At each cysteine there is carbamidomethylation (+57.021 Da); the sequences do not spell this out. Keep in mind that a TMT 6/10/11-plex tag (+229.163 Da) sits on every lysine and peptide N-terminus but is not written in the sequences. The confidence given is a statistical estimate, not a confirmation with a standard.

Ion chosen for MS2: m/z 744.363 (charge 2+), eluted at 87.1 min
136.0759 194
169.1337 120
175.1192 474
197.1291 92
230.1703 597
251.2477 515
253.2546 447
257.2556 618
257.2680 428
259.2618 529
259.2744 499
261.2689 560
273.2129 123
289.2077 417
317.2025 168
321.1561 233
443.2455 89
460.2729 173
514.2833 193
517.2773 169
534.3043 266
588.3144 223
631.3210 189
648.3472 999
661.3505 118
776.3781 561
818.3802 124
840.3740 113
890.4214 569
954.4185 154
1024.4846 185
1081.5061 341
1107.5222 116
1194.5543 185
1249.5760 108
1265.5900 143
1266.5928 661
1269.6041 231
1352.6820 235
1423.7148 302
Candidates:
- SM(ox)NFDNPVYR, 0.99
Elemental formula: C62[13C]4H99N16[15N]O20S | Calculated mass: 1486.7078 Da | Explained intensity: 46% | Cleavages seen: 5 of 9 | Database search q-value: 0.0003 | Precursor neutral mass: 1486.711 Da | Order not fixed by the main ion series: N3-D5, P7-Y9
Assigned peaks: {"136.0759": "imm. Y", "175.1192": "y1+", "230.1703": "whole tag", "289.2077": "a1+", "317.2025": "b1+", "321.1561": "y2-NH3+", "514.2833": "b3-CH4SO+", "517.2773": "y4-NH3+", "534.3043": "y4+", "631.3210": "y5-NH3+", "648.3472": "y5+", "661.3505": "b4-CH4SO+", "776.3781": "b5-CH4SO+", "840.3740": "b5+", "890.4214": "b6-CH4SO+", "954.4185": "b6+", "1024.4846": "y8+", "1107.5222": "y9-CH4SO+"}

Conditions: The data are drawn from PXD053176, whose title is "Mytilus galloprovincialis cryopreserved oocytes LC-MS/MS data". The biological source of the sample is Mytilus galloprovincialis. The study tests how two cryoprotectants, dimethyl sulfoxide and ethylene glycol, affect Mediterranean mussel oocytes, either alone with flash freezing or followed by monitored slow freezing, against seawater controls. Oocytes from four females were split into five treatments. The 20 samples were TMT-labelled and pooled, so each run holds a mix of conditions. Experimental condition: material: oocytes; multiplexed conditions: seawater control, DMSO 1.5 M, ethylene glycol 1.5 M, each cryoprotectant with flash freezing or monitored slow freezing; fraction: 4. The protease used was trypsin. The mass spectrometer was LTQ Orbitrap Elite.